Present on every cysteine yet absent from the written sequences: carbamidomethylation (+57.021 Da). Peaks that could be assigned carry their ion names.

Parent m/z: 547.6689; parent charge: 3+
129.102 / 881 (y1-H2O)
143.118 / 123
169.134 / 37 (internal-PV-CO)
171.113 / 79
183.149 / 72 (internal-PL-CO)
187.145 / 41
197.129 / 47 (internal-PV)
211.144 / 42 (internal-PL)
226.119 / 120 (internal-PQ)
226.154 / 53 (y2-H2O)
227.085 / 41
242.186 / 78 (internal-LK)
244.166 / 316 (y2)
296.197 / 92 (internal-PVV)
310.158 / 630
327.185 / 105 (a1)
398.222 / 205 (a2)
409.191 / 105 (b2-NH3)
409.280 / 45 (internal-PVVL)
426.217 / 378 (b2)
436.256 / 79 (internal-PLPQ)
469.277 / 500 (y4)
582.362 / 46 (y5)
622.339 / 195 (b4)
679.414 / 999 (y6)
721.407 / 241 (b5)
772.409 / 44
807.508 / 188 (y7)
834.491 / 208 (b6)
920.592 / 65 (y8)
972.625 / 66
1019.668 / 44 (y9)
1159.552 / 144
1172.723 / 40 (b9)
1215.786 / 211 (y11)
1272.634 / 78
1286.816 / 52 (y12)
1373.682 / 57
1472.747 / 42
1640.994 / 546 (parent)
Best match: K[+226.0776]APVVLKPLPQPK
Probability correct: 0.75
Other contenders: none of these, probability 0.25

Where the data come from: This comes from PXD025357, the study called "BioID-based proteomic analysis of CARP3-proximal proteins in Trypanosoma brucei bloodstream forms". Sample origin: Trypanosoma brucei. Sample details: material: cells; time: bloodstream form. Digestion protease: trypsin. MS/MS acquired on Q Exactive. Fragment peaks have been charge-reduced to 1+ wherever their charge could be determined.